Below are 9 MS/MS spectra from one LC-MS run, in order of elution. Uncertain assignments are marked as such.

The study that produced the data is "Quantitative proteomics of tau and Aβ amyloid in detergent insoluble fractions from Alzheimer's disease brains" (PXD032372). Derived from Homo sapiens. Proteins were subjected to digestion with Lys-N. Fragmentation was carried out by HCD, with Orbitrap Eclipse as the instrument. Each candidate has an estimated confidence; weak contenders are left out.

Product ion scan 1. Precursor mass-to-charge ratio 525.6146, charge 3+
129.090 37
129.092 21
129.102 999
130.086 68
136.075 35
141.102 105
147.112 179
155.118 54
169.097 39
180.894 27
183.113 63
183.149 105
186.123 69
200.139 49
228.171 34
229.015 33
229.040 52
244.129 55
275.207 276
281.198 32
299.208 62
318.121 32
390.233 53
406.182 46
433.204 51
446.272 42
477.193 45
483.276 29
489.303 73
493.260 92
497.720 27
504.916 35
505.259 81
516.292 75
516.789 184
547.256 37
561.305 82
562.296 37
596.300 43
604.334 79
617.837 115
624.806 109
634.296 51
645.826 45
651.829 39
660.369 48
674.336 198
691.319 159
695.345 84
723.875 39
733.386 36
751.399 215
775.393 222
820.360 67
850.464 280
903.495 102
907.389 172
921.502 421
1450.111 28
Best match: KVVGVK(+57.02)SEGEVARC(+57.02)
ID confidence: 0.70
Also possible: -
Neutral mass: 1573.822 Da
Peaks accounted for: y3 (406.182) | y4 (505.259) | y5 (634.296) | y6 (691.319) | y7 (820.360) | y8 (907.389) | y10²⁺ (596.300) | y11²⁺ (624.806) | y12²⁺ (674.336) | y13²⁺ (723.875) | b2 (228.171) | y2-NH3 (318.121) | b3-H2O²⁺ (155.118)

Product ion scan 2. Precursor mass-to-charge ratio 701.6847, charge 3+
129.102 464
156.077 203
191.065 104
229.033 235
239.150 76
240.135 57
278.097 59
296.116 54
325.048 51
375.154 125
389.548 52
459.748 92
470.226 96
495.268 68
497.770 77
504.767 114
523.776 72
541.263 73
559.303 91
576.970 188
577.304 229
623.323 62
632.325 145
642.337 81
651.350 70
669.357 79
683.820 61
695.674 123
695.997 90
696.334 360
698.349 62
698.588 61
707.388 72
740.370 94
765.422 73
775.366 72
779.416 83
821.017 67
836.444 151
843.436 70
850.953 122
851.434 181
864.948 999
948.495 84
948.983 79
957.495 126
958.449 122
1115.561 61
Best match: RKGPGPGGPGGAGVARGGAGGGPSGD
ID confidence: 0.90
Also possible: -
Calculated monoisotopic mass: 2102.0366 Da; Bonds covered: 10 of 25; From protein: Neurogranin (NRGN, Q92686); Residues: 53-78; Species: Homo sapiens; Neutral mass: 2102.032 Da; Specificity: one end was not made by the enzyme
Peaks accounted for: y2 (191.065) | y3 (278.097) | y4 (375.154) | y12 (958.449) | b8 (707.388) | b11²⁺ (459.748) | b12²⁺ (495.268) | b13²⁺ (523.776) | b19²⁺ (779.416) | b21²⁺ (836.444) | b22²⁺ (864.948) | b24-NH3²⁺ (948.495) | precursor-H2O³⁺ (695.674) | precursor-NH3³⁺ (695.997)

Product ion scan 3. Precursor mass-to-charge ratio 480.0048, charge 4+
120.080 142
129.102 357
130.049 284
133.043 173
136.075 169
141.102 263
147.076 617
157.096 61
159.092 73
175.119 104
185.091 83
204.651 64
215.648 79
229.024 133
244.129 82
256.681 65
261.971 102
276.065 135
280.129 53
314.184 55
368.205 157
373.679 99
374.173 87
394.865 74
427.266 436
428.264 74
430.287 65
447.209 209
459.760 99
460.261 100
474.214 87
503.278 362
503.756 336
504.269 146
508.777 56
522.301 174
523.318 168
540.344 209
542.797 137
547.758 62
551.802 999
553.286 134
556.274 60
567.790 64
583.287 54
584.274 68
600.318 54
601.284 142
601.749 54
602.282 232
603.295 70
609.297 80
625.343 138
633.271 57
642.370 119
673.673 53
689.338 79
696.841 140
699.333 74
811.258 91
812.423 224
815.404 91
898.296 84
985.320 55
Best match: (+57.02)-KQLIC(+57.02)DPSYIPDRVR
ID confidence: 0.20
Also possible: K(+57.02)QLIC(+57.02)DPSYIPDRVR 0.15
These differ only in where the modification sits.
Neutral mass: 1915.990 Da
Peaks accounted for for the first candidate: y1 (175.119) | y3 (430.287) | y3²⁺ (215.648) | y5 (642.370) | y7²⁺ (459.760) | y8²⁺ (503.278) | y9²⁺ (551.802) | y9³⁺ (368.205) | y11²⁺ (689.338) | b2 (314.184) | b3 (427.266) | b4 (540.344) | b6 (815.404) | y5-NH3 (625.343) | y9-H2O²⁺ (542.797) | y10-H2O²⁺ (600.318) | b4-NH3 (523.318) | immonium C(cam) (133.043) | immonium Y (136.075) | y7²⁺ iso1 (460.261)

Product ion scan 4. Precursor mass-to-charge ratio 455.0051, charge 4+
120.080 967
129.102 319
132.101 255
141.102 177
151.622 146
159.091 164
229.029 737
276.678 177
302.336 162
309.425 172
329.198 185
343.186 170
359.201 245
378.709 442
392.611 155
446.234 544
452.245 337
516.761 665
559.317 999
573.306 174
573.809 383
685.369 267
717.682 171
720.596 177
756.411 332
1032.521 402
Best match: (+57.02)-KRASGQAFELILSPRS
ID confidence: 0.30
Also possible: K(+57.02)RASGQAFELILSPRS 0.15
These differ only in where the modification sits.
Neutral mass: 1815.991 Da
Peaks accounted for for the first candidate: y3 (359.201) | y4 (446.234) | y5 (559.317) | b6 (685.369) | b6²⁺ (343.186) | b7 (756.411) | b7²⁺ (378.709) | b8²⁺ (452.245) | b9 (1032.521) | b9²⁺ (516.761) | b10²⁺ (573.306) | immonium F (120.080)

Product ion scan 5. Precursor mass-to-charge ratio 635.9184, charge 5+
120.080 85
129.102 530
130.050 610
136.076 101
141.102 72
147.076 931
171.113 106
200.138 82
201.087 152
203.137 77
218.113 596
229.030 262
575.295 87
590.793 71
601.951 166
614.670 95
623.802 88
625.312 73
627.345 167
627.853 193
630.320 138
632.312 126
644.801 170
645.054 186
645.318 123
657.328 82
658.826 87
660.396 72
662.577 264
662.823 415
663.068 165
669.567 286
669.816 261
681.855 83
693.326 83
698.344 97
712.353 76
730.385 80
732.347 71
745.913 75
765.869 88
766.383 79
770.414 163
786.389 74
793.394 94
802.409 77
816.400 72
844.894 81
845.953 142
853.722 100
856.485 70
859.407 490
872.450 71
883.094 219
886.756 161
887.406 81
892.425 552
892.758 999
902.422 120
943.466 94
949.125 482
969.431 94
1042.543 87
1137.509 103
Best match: KADDLGKGGNEESTKTGN(+0.98)AGSRLAC(+57.02)GVIGIAQ
ID confidence: 0.75
Also possible: KADDLGKGGN(+0.98)EESTKTGNAGSRLAC(+57.02)GVIGIAQ 0.05
These differ only in where the modification sits.
Neutral mass: 3174.556 Da
Peaks accounted for for the first candidate: y1 (147.076) | y2 (218.113) | b2 (200.138) | b15²⁺ (765.869) | b16²⁺ (816.400) | b17²⁺ (844.894) | b18²⁺ (902.422) | b18³⁺ (601.951) | b26³⁺ (859.407) | b27³⁺ (892.425) | b29³⁺ (949.125) | y1-NH3 (130.050) | y2-NH3 (201.087) | precursor-H2O⁵⁺ (632.312) | b27³⁺ iso1 (892.758)

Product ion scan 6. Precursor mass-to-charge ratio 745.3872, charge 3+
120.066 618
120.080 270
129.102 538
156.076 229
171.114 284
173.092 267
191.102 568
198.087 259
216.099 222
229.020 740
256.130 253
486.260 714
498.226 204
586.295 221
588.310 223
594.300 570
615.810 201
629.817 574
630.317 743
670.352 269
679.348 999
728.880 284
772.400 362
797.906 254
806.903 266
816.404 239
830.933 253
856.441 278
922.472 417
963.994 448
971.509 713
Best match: KTKEQAN(+0.98)AVSEAVVSSVNTVAT
ID confidence: 0.65
Also possible: KTKEQ(+0.98)ANAVSEAVVSSVNTVAT 0.20
These differ only in where the modification sits.
From protein: Gamma-synuclein (SNCG, O76070); Residues: 58-79; Species: Homo sapiens; Neutral mass: 2233.140 Da
Peaks accounted for for the first candidate: y1 (120.066) | y2 (191.102) | b9 (971.509) | b9²⁺ (486.260) | b11²⁺ (594.300) | b12²⁺ (629.817) | b13²⁺ (679.348) | b14²⁺ (728.880) | b15²⁺ (772.400) | b18²⁺ (922.472) | y2-H2O (173.092) | b3-NH3²⁺ (171.114) | b13-H2O²⁺ (670.352) | b16-H2O²⁺ (806.903) | b17-H2O²⁺ (856.441) | b19-H2O²⁺ (963.994) | internal NT-H2O (198.087) | internal NT (216.099) | b12²⁺ iso1 (630.317)

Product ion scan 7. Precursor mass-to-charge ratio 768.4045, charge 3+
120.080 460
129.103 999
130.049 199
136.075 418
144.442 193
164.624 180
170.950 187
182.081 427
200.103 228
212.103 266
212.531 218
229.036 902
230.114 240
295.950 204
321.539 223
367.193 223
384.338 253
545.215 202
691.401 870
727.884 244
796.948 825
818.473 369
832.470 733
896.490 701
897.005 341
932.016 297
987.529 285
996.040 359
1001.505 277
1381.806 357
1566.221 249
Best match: KALQVGC(+57.02)LLRLEPNAQAQMY
ID confidence: 0.90
Also possible: -
Calculated monoisotopic mass: 2302.1926 Da; Bonds covered: 7 of 19; From protein: AP-2 complex subunit alpha-1 (AP2A1, O95782); Residues: 935-954; Species: Homo sapiens; Neutral mass: 2302.192 Da; Specificity: one end was not made by the enzyme
Peaks accounted for: y1 (182.081) | b12 (1381.806) | b12²⁺ (691.401) | b14²⁺ (796.948) | b15²⁺ (832.470) | b16²⁺ (896.490) | b17²⁺ (932.016) | b18²⁺ (996.040) | b18-NH3²⁺ (987.529) | internal AQ (200.103) | internal PN (212.103) | immonium Y (136.075)

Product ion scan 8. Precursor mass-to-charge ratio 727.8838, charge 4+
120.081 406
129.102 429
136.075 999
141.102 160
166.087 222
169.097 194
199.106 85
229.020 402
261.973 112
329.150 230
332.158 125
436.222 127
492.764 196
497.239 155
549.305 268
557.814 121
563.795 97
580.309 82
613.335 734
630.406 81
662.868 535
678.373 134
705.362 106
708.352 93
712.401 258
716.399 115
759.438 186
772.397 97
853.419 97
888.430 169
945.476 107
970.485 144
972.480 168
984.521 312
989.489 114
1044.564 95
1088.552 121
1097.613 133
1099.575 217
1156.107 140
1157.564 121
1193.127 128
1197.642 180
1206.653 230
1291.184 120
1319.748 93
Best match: unassigned
Neutral mass: 2907.506 Da

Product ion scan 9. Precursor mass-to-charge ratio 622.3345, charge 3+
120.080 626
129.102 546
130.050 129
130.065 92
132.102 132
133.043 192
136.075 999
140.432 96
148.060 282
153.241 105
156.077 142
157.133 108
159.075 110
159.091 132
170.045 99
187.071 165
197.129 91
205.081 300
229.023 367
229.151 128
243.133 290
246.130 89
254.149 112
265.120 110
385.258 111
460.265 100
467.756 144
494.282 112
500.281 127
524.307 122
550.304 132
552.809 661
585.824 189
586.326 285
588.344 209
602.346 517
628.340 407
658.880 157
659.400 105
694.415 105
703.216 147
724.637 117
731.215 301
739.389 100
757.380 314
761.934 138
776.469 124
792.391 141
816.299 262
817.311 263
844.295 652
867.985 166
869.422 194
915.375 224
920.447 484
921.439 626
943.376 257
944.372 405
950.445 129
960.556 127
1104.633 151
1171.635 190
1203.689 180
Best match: KVAH(+57.02)ALAEGLGVIAC(+57.02)IGE
ID confidence: 0.30
Also possible: KVAHALAE(+57.02)GLGVIAC(+57.02)IGE 0.05
These differ only in where the modification sits.
Neutral mass: 1863.982 Da
Peaks accounted for for the first candidate: y1 (148.060) | y2 (205.081) | b9²⁺ (467.756) | b10²⁺ (524.307) | b11 (1104.633) | b11²⁺ (552.809) | b12 (1203.689) | b12²⁺ (602.346) | b13²⁺ (658.880) | b14²⁺ (694.415) | y1-H2O (130.050) | y2-H2O (187.071) | b6-H2O (659.400) | immonium C(cam) (133.043)